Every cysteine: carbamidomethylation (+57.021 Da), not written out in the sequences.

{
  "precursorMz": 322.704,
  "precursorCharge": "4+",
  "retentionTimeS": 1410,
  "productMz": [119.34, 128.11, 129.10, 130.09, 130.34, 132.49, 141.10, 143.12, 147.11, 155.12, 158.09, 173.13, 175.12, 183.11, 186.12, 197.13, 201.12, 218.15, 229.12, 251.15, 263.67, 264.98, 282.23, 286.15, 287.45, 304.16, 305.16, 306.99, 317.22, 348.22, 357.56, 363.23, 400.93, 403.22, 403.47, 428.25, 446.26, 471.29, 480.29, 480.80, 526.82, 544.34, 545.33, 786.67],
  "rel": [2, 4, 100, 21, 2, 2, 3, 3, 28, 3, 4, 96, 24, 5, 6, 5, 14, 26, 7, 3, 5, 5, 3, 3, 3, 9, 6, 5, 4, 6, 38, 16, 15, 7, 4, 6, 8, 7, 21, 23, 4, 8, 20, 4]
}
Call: SIKGKTKVEVAK
How sure: 99%
PTMs: none; Formula: C57H106N16O17; Bond coverage: 8 of 11; Taxon: Homo sapiens; Measured neutral mass: 1286.787 Da; Order not shown by the fragments: G4-K7
Annotation: y1-H2O+ = 129.10, y1-NH3+ = 130.09, y1+ = 147.11, a2+ = 173.13, b2-H2O+ = 183.11, internal-KG = 186.12, b2+ = 201.12, y2+ = 218.15, internal-VE = 229.12, y3+ = 317.22, b10+++ = 357.56, y10+++ = 363.23, y11+++ = 400.93, y4-H2O+ = 428.25, y4+ = 446.26, y9-H2O++ = 471.29, y9++ = 480.29, y9++ M+1 = 480.80, b10-H2O++ = 526.82, y10++ = 544.34, y5+ = 545.33

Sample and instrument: Sample organism: Homo sapiens. Protease used: trypsin. How were the ions fragmented? By HCD.